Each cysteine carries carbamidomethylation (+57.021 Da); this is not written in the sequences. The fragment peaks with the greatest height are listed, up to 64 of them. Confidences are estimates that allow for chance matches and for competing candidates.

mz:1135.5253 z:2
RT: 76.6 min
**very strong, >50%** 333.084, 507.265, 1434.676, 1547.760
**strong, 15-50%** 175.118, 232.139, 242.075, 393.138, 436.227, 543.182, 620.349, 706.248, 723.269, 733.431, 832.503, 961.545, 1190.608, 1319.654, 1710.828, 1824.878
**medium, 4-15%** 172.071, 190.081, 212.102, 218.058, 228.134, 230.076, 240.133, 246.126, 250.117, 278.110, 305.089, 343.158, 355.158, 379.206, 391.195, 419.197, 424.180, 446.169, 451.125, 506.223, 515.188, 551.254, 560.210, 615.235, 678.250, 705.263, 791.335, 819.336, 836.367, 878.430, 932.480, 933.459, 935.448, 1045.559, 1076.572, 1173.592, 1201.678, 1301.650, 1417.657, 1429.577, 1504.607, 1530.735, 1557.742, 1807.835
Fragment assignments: y(1) (175.118); y(2) (232.139); y(3) (379.206); y(4) (436.227); y(5) (507.265); y(6) (620.349); y(7) (733.431); y(8) (832.503); y(9) (961.545); y(10) (1076.572); y(11) (1190.608); y(12) (1319.654); y(13) (1434.676); y(14) (1547.760); y(15) (1710.828); y(16) (1824.878); b(3) (333.084); b(4) (446.169); b(5) (560.210); b(6) (723.269); b(7) (836.367); y(4)-NH3 (419.197); y(11)-NH3 (1173.592); y(12)-H2O (1301.650); y(13)-NH3 (1417.657); y(14)-NH3 (1530.735); y(16)-NH3 (1807.835); b(5)-NH3 (543.182); b(6)-H2O (705.263); b(6)-NH3 (706.248); b(7)-NH3 (819.336); a(3) (305.089); int. GC (218.058); int. LN (228.134); int. ND (230.076); int. NY-CO (250.117); int. NY (278.110); int. LNY (391.195); int. NYID (506.223)
Leading candidate: DGCLNYIDENDEVLIAGFGR 99%
PTMs: only the fixed ones
Elemental formula: C97H148N26O35S
Calculated monoisotopic mass: 2269.0321 Da
Backbone bonds with an ion: 17 of 19
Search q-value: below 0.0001
Order taken from the database: D1-C3

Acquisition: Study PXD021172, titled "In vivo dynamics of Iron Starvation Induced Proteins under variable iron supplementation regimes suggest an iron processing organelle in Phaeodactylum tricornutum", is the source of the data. Taxon: Phaeodactylum tricornutum. Sample details: material: cells. Proteolysis was carried out with trypsin. Instrument = Q Exactive Plus.